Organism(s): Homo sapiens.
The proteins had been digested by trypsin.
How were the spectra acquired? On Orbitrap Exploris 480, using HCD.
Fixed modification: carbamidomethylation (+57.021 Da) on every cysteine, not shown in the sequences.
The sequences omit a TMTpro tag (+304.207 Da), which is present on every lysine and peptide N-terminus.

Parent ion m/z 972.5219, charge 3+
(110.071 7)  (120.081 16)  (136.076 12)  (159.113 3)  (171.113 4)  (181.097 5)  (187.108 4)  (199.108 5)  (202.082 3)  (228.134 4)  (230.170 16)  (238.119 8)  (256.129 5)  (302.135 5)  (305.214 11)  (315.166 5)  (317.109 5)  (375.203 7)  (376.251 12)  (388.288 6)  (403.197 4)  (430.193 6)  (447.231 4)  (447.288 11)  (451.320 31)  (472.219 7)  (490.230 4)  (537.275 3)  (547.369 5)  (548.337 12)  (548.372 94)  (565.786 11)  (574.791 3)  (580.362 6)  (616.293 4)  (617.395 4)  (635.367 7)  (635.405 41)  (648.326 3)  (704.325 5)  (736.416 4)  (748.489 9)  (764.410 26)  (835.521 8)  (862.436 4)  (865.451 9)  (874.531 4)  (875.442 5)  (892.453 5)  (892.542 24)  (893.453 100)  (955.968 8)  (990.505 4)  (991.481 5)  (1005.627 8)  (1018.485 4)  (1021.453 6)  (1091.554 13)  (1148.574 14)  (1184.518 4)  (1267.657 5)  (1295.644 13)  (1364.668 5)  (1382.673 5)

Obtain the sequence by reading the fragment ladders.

For precursor m/z 972.5219 and charge 3+: neutral mass 2914.544 Da.

y fragments, read from the C-terminus, starting with one water and one proton (19.018):
y1 451.320: +432.302 = K(+304.21)
y2 548.372: +97.052 = P
y3 635.405: +87.033 = S
y4 748.489: +113.084 = L/I
y5 835.521: +87.032 = S
y6 892.542: +57.021 = G
y7 1005.627: +113.085 = L/I
MH+ exceeds the last y ion by 1909.92, corresponding to an unread stretch

The b-ion series, read from the N-terminus, with a start of 1.007 (one proton):
b1 376.251: +375.244 = A with the terminal +304.21
b2 447.288: +71.037 = A
b3 548.337: +101.049 = T
b4 635.367: +87.030 = S
b5 764.410: +129.043 = E
b6 893.453: +129.043 = E
b7 990.505: +97.052 = P
b8 1091.554: +101.049 = T
b9 1148.574: +57.020 = G
b10 1295.644: +147.070 = F
b11 1382.673: +87.029 = S

The complement of y 1005.627 lies 528.26 from b 1382.673: an unread stretch

These steps get as far as AATSEEPTGFS(528.26 Da)LGSLSPK, leaving the gaps open. Leu and Ile weigh the same, so both are written L.

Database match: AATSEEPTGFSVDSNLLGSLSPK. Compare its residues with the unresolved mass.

528.26 = VDSNL (calculated 528.254)
Total: 2914.542 Da calculated, 2914.544 Da from the precursor.

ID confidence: very high, 99%
Fragment ions: immonium F (120.081) | internal SV-CO (159.113) | internal LG (171.113) | internal PT-H2O (181.097) | internal SV (187.108) | internal PT (199.108) | internal SN (202.082) | internal NL (228.134) | internal PTG-H2O (238.119) | internal PTG (256.129) | internal SVD (302.135) | tag ion (305.214) | internal SNL (315.166) | internal DSN (317.109) | b_1 (376.251) | internal PTGF (403.197) | internal DSNL (430.193) | b_2 (447.288) | y_1 (451.320) | internal PTGFS (490.230) | b_3 (548.337) | y_2 (548.372) | y_3-H2O (617.395) | b_4 (635.367) | y_3 (635.405) | a_5 (736.416) | y_4 (748.489) | b_5 (764.410) | y_5 (835.521) | y_6-H2O (874.531) | b_6-H2O (875.442) | y_6 (892.542) | b_6 (893.453) | b_7 (990.505) | y_7 (1005.627) | b_8 (1091.554) | b_9 (1148.574) | a_10 (1267.657) | b_10 (1295.644) | b_11-H2O (1364.668) | b_11 (1382.673)